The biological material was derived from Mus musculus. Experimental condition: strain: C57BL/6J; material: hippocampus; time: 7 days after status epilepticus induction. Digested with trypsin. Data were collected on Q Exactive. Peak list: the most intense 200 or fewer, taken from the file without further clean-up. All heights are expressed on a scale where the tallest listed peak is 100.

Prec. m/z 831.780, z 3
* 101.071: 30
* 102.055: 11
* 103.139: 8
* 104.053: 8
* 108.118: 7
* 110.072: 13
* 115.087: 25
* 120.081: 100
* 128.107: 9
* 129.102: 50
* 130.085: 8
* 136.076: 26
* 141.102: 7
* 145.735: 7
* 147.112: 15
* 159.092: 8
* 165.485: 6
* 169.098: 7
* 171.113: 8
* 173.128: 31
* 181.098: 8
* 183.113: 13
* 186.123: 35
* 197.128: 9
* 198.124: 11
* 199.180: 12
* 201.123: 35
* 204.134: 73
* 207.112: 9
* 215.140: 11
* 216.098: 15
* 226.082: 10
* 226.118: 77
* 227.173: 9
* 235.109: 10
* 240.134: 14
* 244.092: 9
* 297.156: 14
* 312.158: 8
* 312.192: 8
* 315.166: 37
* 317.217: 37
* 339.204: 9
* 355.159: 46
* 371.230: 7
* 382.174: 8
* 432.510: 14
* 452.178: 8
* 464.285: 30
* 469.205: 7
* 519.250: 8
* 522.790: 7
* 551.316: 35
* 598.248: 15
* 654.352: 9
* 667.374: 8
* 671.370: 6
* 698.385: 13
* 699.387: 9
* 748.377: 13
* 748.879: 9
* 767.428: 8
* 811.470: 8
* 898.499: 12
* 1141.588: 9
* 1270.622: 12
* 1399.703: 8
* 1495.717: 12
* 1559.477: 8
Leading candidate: VTNVGSLLLTPQENESLFSFLGK (prob. 0.99)
PTMs: none
Theoretical neutral mass: 2492.3163 Da
Matched intensity: 79%
Backbone bonds with an ion: 14 of 22
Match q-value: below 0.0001
Precursor neutral mass: 2492.318 Da
Residues the ladder does not order: V1-T2, V4-L7, L8-T10, P11-Q12, N14-E15
Matched peaks: 147.112 y1, 204.134 y2, 317.217 y3, 464.285 y4, 551.316 y5, 698.385 y6, 811.470 y7, 898.499 y8, 1141.588 y10, 1270.622 y11, 748.377 y13 2+, 201.123 b2, 315.166 b3, 671.370 b7, 129.102 y1-H2O, 130.085 y1-NH3, 186.123 y2-H2O, 183.113 b2-H2O, 297.156 b3-H2O, 654.352 b7-NH3, 767.428 b8-NH3, 173.128 a2, 171.113 int. LG, 197.128 int. LT-H2O, 198.124 int. PQ-CO, 199.180 int. LL-CO, 207.112 int. FS-CO, 215.140 int. LT, 216.098 int. TN, 226.082 int. EN-H2O, 226.118 int. PQ, 227.173 int. LL, 235.109 int. FS, 244.092 int. EN, 312.192 int. LTP, 355.159 int. PQE, 371.230 int. GSLL, 382.174 int. FSF, 469.205 int. PQEN, 598.248 int. PQENE, 101.071 imm Q, 102.055 imm E, 120.081 imm F, 699.387 y6 M+1, 748.879 y13 2+ M+1